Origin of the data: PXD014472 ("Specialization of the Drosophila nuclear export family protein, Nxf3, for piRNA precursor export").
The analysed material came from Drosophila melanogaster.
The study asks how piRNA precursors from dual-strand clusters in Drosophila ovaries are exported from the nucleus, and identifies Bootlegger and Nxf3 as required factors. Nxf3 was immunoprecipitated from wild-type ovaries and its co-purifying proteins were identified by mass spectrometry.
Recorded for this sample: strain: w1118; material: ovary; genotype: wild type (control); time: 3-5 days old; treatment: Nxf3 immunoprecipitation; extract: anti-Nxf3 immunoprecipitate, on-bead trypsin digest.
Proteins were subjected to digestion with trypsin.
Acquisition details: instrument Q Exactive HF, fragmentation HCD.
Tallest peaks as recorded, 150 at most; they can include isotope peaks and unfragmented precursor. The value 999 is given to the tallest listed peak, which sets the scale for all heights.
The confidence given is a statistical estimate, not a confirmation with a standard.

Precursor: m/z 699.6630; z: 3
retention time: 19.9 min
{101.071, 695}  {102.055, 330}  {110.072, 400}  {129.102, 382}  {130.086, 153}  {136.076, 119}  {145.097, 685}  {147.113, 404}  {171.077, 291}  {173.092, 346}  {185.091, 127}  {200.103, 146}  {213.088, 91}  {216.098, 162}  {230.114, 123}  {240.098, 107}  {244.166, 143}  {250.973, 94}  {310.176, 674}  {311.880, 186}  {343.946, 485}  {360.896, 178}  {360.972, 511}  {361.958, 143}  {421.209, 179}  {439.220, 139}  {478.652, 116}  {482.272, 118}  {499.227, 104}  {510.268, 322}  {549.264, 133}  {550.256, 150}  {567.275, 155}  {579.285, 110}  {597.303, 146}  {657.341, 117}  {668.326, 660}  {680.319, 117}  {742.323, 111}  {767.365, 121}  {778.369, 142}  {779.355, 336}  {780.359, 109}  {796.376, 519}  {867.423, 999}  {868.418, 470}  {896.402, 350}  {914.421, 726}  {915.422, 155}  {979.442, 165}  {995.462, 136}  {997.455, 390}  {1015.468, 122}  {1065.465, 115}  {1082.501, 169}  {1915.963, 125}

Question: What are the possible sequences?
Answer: TASLHSSTETSQAQTQEYK (0.99)

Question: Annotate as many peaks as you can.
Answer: {"147.11": "y1", "310.18": "y2", "439.22": "y3", "567.28": "y4", "668.33": "y5", "796.38": "y6", "867.42": "y7", "995.46": "y8", "1082.50": "y9", "173.09": "b2", "510.27": "b5", "597.30": "b6", "914.42": "b9", "1015.47": "b10", "129.10": "y1-H2O", "130.09": "y1-NH3", "421.21": "y3-H2O", "549.26": "y4-H2O", "550.26": "y4-NH3", "778.37": "y6-H2O", "779.36": "y6-NH3", "742.32": "y13-NH3++", "579.29": "b6-H2O", "767.37": "b8-H2O", "896.40": "b9-H2O", "997.46": "b10-H2O", "499.23": "b10-H2O++", "145.10": "a2", "482.27": "a5", "200.10": "int. QA", "216.10": "int. SQ", "230.11": "int. QT", "101.07": "imm(Q)", "102.06": "imm(E)", "110.07": "imm(H)", "136.08": "imm(Y)", "780.36": "y6-NH3 M+1", "915.42": "b9 M+1"}